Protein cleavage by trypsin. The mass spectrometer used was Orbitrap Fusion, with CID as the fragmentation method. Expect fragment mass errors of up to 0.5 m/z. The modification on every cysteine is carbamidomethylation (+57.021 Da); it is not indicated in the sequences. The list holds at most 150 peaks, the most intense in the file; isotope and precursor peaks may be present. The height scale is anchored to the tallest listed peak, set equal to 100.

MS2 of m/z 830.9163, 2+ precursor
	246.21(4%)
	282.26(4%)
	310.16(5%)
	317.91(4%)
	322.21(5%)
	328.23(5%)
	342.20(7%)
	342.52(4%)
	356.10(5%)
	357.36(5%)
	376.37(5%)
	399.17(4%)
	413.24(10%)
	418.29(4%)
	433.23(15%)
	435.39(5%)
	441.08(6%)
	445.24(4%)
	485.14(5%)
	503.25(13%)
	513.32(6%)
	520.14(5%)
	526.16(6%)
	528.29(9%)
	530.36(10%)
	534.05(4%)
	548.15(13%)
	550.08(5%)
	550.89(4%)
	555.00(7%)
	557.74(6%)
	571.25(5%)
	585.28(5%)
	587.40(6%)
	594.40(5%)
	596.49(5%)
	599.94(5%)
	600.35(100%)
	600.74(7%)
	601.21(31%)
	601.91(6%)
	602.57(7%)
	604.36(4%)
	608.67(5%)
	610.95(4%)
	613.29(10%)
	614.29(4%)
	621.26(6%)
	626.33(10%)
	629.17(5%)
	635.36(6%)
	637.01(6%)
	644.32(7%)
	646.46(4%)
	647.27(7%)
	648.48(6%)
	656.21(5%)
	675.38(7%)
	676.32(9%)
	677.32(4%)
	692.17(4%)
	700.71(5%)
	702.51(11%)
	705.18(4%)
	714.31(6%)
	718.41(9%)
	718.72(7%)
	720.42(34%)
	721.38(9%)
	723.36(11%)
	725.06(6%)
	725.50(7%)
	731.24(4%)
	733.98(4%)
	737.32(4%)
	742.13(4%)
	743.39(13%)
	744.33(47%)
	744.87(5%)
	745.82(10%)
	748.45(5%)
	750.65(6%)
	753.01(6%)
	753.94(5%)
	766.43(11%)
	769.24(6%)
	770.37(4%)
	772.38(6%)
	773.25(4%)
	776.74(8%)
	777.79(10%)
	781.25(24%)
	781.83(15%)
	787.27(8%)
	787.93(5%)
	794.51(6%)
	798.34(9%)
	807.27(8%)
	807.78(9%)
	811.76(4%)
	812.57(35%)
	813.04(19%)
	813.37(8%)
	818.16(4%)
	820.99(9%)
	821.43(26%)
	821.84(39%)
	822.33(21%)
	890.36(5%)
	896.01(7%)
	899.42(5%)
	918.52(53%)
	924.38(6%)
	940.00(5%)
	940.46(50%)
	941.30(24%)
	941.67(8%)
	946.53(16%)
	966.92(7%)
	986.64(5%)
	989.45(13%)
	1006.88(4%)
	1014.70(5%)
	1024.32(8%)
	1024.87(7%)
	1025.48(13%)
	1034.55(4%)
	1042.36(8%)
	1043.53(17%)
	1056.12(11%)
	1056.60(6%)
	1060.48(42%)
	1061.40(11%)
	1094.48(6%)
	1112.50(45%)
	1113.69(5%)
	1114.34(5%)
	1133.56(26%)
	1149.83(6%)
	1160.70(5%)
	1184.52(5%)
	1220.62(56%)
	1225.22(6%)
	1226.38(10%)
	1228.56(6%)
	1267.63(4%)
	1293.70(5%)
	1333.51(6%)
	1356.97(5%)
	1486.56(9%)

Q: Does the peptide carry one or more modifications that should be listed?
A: No, there is none to report.

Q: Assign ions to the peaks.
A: 310.16 -> b3-H2O, 413.24 -> a4, 433.23 -> y4, 528.29 -> b5, 585.28 -> b6, 644.32 -> a7, 647.27 -> y6, 743.39 -> b8, 744.33 -> y7, 821.84 -> precursor-H2O^2+, 899.42 -> b10-H2O, 918.52 -> y9, 989.45 -> y10, 1133.56 -> y12, 1220.62 -> y13, 1228.56 -> b13

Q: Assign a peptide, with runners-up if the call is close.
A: {"VPMISGSASSPTLSNGR": 0.99}

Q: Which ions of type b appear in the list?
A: b5, b6, b8 and b13.

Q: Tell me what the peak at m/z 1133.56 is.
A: Peak at m/z 1133.56, assigned y12: the last 12 residues (GSASSPTLSNGR), charge 1+.

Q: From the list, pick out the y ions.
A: y4, y6, y7, y9, y10, y12 and y13.

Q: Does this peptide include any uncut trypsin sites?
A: No missed cleavages.